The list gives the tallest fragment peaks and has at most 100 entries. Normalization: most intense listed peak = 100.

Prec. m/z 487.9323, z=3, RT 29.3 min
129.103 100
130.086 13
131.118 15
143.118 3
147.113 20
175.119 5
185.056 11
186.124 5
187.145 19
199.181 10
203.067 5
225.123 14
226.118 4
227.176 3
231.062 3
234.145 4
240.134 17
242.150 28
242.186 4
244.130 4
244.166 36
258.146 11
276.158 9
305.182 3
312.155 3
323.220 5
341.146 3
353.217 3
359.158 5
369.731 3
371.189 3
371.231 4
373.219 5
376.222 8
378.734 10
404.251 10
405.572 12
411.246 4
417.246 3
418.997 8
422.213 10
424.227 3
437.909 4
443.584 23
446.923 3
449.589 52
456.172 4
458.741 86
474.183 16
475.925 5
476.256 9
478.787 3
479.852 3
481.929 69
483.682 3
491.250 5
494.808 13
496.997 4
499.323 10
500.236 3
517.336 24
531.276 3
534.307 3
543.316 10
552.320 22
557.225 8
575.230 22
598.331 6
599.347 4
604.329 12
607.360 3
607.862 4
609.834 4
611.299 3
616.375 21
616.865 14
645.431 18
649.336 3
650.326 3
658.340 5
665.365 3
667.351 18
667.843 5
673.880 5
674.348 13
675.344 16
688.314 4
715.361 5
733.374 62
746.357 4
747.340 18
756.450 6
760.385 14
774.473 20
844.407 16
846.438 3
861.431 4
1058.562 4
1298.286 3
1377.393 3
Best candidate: DDKDTIEKLKEK
Confidence: 0.99
Mods: none | Chemical formula: C62H108N16O24 | Calculated monoisotopic mass: 1460.7722 Da | Precursor error: +1.9 ppm | Backbone bonds with an ion: 11 of 11 | Precursor neutral mass: 1460.775 Da | Residues whose order the peaks leave open: none
Peak identities: [(129.103, "y(1)-H2O"), (481.929, "prec-H2O^3"), (449.589, "y(11)^3"), (517.336, "y(4)"), (575.230, "b(5)"), (552.320, "y(9)^2"), (616.375, "y(10)^2"), (147.113, "y(1)"), (774.473, "y(6)"), (645.431, "y(5)"), (474.183, "b(4)"), (130.086, "y(1)-NH3"), (494.808, "y(8)^2"), (258.146, "y(2)-H2O"), (499.323, "y(4)-H2O"), (543.316, "y(9)-H2O^2"), (404.251, "y(3)"), (378.734, "y(6)-H2O^2"), (276.158, "y(2)"), (557.225, "b(5)-H2O"), (323.220, "y(5)^2"), (658.340, "b(11)^2"), (203.067, "a(2)"), (359.158, "b(3)"), (673.880, "y(11)^2"), (456.172, "b(4)-H2O"), (607.862, "y(10)-NH3^2"), (411.246, "y(10)^3"), (688.314, "b(6)"), (371.231, "int IEK"), (649.336, "b(11)-H2O^2"), (665.365, "y(11)-NH3^2"), (231.062, "b(2)"), (607.360, "y(10)-H2O^2"), (341.146, "b(3)-H2O"), (353.217, "int IEK-H2O")]

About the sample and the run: Sample origin: Homo sapiens. Digestion was done with trypsin. Fragmentation by HCD.